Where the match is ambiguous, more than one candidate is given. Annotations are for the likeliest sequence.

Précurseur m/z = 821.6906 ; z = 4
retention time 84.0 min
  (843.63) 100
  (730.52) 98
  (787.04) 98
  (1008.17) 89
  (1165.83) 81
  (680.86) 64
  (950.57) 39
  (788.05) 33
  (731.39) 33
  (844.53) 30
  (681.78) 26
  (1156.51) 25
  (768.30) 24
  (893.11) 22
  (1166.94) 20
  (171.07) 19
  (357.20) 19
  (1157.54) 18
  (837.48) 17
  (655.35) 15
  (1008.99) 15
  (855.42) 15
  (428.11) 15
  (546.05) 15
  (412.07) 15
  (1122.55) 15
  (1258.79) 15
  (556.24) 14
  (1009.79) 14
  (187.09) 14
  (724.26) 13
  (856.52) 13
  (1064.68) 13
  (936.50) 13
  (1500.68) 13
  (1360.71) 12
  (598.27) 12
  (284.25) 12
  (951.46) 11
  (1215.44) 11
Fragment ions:
* 171.07 = b2
* 284.25 = b3
* 412.07 = b4
* 598.27 = b6
* 655.35 = b7
* 680.86 = y12^2
* 730.52 = y6 or y13^2
* 768.30 = b8
* 787.04 = y14^2
* 837.48 = b9-H2O
* 843.63 = y15^2
* 855.42 = b9
* 893.11 = y16^2
* 936.50 = b10-H2O
* 950.57 = y17^2
* 1008.17 = y18^2
* 1064.68 = y19^2
* 1122.55 = y20^2
* 1156.51 = b12
* 1157.54 = b12 iso1
* 1165.83 = y21^2
* 1215.44 = y22^2
* 1258.79 = y23^2
* 1360.71 = y12
* 1500.68 = y28^2
Peptide: VALQDAGLSVSDIDDVILVGGQTRMPMVQKK
Confidence: 0.99
PTMs: none; Elemental formula: C141H243N39O46S2; Monoisotopic mass: 3282.7316 Da; Bond coverage: 16 of 30; Neutral mass: 3282.733 Da

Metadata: Proteins were subjected to digestion with trypsin. Spectra were recorded on Orbitrap Fusion using HCD fragmentation. Expect fragment mass errors of up to 0.5 m/z.